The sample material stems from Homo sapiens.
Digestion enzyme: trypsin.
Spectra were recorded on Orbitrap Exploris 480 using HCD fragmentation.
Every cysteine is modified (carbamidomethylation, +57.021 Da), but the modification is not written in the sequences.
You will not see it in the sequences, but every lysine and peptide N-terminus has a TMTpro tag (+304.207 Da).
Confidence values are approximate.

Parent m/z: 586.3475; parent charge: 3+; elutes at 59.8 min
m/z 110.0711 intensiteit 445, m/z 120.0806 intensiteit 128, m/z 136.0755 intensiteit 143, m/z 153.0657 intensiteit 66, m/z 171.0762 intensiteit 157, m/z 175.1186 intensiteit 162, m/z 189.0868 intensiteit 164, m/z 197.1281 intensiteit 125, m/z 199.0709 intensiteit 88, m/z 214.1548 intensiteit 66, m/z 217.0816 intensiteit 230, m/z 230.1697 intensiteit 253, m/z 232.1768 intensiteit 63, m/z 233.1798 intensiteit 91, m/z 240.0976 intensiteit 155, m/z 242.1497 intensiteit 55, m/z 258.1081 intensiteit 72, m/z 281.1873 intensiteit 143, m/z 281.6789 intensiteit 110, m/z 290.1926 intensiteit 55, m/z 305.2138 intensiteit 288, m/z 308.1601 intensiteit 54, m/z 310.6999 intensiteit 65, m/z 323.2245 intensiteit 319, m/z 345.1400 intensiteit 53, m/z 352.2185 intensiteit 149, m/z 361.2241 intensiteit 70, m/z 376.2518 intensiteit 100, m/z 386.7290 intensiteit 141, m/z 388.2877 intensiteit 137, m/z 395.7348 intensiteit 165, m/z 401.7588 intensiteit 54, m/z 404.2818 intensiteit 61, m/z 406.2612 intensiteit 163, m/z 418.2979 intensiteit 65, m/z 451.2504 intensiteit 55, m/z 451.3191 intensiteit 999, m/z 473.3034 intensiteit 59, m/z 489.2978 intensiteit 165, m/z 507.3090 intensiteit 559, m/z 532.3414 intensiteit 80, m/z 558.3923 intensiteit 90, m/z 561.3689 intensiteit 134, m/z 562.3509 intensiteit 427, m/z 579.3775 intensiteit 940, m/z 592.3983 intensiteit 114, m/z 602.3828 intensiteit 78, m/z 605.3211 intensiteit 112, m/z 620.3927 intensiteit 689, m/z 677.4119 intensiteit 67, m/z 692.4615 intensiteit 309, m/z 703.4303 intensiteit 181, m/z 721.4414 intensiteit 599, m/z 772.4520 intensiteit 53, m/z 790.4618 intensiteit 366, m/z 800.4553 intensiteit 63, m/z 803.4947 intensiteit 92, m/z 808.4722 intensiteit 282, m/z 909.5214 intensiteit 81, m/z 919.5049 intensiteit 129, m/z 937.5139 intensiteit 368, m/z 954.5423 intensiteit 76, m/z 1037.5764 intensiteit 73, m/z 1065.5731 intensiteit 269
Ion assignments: 451.3191 [y1]; 579.3775 [y2]; 290.1926 [y2++]; 692.4615 [y3]; 406.2612 [b1]; 507.3090 [b2]; 620.3927 [b3]; 721.4414 [b4]; 808.4722 [b5]; 937.5139 [b6]; 1065.5731 [b7]; 561.3689 [y2-H2O]; 562.3509 [y2-NH3]; 281.6789 [y2-NH3++]; 803.4947 [y4-NH3]; 489.2978 [b2-H2O]; 602.3828 [b3-H2O]; 703.4303 [b4-H2O]; 790.4618 [b5-H2O]; 919.5049 [b6-H2O]; 592.3983 [a3]; 909.5214 [a6]; 1037.5764 [a7]; 171.0762 [TS-H2O internal]; 189.0868 [TS internal]; 199.0709 [SE-H2O internal]; 214.1548 [QI-CO internal]; 217.0816 [SE internal]; 240.0976 [EQ-H2O internal]; 242.1497 [QI internal]; 258.1081 [EQ internal]; 345.1400 [SEQ internal]; 305.2138 [tag ion]
Best match: TTLTSEQIQK [confident, 99%]
PTMs: only the fixed ones | Molecular formula: C64[13C]14H135N15[15N]4O25 | Matched intensity: 70% | Bond coverage: 9 of 9 | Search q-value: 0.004 | Protein match: Collagen alpha-3(VI) chain (COL6A3, P12111) | Location: 1409-1418 | Measured neutral mass: 1756.021 Da | Cleavage: one end was not made by the enzyme | Stretches of unproven order: none